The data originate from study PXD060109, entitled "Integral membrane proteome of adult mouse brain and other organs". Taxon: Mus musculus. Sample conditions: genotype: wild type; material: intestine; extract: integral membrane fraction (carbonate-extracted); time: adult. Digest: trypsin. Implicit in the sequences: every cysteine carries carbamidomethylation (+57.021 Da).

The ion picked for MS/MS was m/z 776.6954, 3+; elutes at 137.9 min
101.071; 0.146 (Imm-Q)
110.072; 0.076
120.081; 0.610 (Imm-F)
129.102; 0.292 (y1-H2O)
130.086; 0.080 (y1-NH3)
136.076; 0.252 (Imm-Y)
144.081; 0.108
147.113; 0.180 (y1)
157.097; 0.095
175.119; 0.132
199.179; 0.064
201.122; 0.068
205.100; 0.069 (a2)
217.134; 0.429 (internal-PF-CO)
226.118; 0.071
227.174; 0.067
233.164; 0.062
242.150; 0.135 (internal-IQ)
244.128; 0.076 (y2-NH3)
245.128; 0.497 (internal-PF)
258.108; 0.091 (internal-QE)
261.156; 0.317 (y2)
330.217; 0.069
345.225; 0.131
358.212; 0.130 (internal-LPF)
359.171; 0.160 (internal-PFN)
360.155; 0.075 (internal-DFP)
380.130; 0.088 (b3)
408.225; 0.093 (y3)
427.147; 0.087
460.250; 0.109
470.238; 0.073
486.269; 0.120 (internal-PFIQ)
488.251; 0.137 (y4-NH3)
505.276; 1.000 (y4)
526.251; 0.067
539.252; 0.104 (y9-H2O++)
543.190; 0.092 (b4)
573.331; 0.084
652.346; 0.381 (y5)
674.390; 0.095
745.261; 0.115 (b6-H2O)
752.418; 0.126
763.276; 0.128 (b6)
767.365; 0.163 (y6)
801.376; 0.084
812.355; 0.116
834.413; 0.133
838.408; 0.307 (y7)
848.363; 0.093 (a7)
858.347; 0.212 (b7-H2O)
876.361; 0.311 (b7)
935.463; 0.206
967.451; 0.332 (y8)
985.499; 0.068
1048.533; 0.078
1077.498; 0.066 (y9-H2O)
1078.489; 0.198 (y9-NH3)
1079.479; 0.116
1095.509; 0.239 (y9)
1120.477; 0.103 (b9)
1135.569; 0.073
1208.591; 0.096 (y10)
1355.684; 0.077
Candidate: TMM(+15.99)YYGLPFIQEADFPFNK 65%; alternatively TM(+15.99)MYYGLPFIQEADFPFNK 35%
Source protein: Amino acid transporter heavy chain SLC3A1 (Slc3a1, Q91WV7) | Observed mass: 2327.064 Da